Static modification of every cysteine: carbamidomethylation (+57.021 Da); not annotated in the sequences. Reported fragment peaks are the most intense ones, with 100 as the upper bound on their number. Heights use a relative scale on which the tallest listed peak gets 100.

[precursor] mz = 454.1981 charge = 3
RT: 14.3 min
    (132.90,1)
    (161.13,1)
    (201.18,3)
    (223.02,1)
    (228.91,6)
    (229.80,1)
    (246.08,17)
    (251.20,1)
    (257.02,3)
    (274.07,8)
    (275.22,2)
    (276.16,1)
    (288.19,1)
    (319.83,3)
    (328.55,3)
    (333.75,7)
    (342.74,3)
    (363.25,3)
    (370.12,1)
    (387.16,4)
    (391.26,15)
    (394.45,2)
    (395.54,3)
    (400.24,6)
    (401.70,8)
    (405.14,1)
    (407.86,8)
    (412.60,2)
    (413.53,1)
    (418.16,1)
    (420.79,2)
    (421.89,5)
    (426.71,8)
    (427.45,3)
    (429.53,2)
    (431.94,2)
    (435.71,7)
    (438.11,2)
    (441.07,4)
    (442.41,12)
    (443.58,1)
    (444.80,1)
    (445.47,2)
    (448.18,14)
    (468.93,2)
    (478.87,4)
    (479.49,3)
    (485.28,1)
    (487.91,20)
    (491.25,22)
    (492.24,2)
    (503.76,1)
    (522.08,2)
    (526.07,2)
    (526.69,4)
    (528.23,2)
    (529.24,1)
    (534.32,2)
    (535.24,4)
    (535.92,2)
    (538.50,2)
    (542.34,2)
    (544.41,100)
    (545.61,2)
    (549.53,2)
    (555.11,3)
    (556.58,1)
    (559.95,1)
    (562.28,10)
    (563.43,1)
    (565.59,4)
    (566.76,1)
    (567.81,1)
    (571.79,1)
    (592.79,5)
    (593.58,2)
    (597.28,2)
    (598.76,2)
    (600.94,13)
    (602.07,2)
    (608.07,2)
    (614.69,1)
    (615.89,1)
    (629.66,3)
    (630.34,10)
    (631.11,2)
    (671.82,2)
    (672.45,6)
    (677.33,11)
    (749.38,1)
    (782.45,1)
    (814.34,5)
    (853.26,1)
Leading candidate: CLLCHDAPCSK (confidence 0.99)
Molecular formula: C54H89N17O18S3 | Calculated monoisotopic mass: 1359.5734 Da | Error: -0.7 ppm | Backbone bonds with an ion: 7 of 10 | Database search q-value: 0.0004 | Source protein: dihydrouracil dehydrogenase (NAD(+)) (preT, A0A136WDS5) | Position in protein: 29-39 | Species: Anaerotignum neopropionicum | Residues the ladder does not order: P8-K11
Peak annotations: y4 491.25, y5 562.28, y6 677.33, y7 814.34, y7++ 407.86, y8++ 487.91, y9++ 544.41, y10++ 600.94, b2 274.07, b3 387.16, b5++ 342.74, b6++ 400.24, b7++ 435.71, b6-H2O++ 391.26, a2 or y4++ 246.08, parent-H2O+++ 448.18, y4 isotope 492.24, y5 isotope 563.43

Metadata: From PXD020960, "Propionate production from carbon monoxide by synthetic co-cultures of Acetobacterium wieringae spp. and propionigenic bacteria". Species in the dataset: Acetobacterium wieringae and Anaerotignum neopropionicum DSM 3847. Proteins were cut into peptides with trypsin. Instrument: LTQ Orbitrap, CID. MS2 resolution: low (0.5 m/z tolerance).